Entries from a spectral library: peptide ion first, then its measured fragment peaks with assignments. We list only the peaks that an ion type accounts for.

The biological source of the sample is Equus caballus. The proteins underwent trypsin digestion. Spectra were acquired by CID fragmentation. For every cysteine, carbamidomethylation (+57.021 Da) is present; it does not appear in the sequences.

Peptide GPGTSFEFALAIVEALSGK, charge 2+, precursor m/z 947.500
70.065 24 imm(P)
72.081 28 imm(V)
204.132 47 y2
291.166 100 y3
295.138 52 b4-H2O
313.147 35 b4
400.183 53 b5
404.245 16 y4
547.246 23 b6
604.328 83 y6
676.294 16 b7
805.333 17 b8-H2O
816.486 48 y8
823.371 22 b8
887.513 24 y9
894.393 24 b9
938.989 16 p-NH3(2+)
1071.645 32 y11
1078.511 35 b11
1494.791 15 y14
Assignment confidence: very strong, 99%